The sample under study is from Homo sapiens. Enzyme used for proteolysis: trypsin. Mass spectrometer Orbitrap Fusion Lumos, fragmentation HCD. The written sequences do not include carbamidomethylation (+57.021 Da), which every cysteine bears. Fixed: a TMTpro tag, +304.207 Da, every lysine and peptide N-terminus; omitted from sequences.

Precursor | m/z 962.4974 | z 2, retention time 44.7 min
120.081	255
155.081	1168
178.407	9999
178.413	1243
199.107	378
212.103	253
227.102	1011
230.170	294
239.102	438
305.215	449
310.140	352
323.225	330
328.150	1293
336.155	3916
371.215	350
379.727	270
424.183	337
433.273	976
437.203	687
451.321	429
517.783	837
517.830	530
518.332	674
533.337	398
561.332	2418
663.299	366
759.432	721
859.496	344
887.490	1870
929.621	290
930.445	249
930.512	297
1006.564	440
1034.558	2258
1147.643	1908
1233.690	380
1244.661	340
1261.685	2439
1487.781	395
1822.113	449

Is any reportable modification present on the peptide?
No modifications to list.

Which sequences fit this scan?
QQPTQFINPETPGY
Posterior probability: 99%

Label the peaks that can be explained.
y2: 239.10
y3: 336.16
y4: 437.20
y6: 663.30
b1: 433.27
b2: 561.33
b4: 759.43
b5: 887.49
b6: 1034.56
b7: 1147.64
b8: 1261.69
b10: 1487.78
b8-NH3: 1244.66
a2: 533.34
a5: 859.50
a6: 1006.56
a8: 1233.69
PG internal: 155.08
PT internal: 199.11
NP internal: 212.10
PE internal: 227.10
PET-H2O internal: 310.14
PET internal: 328.15
imm(F): 120.08
cleaved tag: 305.22

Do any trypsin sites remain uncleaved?
Zero missed sites.

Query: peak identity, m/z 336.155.
Peak at m/z 336.155, assigned y3: the last 3 residues (PGY), charge 1+.

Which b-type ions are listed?
b1, b2, b4, b5, b6, b7, b8 and b10.